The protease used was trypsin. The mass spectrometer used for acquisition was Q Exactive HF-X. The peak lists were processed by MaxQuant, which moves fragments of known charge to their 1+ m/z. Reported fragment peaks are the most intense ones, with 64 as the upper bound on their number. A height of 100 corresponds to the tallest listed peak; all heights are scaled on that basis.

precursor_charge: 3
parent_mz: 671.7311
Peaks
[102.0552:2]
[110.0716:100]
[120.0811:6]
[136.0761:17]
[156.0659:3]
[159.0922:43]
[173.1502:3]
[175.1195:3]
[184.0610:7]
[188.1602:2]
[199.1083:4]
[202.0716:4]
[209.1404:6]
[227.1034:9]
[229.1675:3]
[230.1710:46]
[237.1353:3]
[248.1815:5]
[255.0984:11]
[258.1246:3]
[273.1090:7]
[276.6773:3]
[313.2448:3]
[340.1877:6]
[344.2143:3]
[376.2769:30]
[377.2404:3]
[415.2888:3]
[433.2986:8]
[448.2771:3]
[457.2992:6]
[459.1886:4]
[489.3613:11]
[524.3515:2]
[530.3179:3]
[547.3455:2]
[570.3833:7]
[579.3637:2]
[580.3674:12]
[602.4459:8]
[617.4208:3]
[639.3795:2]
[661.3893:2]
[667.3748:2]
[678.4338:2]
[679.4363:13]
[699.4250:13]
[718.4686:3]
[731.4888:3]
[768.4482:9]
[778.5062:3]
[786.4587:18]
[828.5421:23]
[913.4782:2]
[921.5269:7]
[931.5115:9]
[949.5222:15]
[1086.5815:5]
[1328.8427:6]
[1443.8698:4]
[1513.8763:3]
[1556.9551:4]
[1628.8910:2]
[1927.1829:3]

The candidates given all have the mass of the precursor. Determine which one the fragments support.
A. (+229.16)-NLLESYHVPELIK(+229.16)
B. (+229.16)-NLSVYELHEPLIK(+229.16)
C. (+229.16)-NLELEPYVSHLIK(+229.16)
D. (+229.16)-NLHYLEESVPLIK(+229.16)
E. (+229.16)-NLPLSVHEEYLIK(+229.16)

Answer A: (+229.16)-NLLESYHVPELIK(+229.16). Ion types: b and y; matched: 12 for A, 6 for B, 6 for C, 5 for D and 5 for E.

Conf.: 99%
What each peak is: 102.0552 E immonium, 110.0716 H immonium, 136.0761 Y immonium, 199.1083 internal PE-CO, 209.1404 internal HV-CO, 227.1034 internal PE, 230.1710 whole tag, 237.1353 internal HV, 340.1877 internal PEL, 344.2143 b1+, 376.2769 y1+, 457.2992 b2+, 489.3613 y2+, 570.3833 b3+, 602.4459 y3+, 699.4250 b4+, 731.4888 y4+, 768.4482 b5-H2O+, 786.4587 b5+, 828.5421 y5+, 921.5269 a6+, 931.5115 b6-H2O+, 949.5222 b6+, 1086.5815 b7+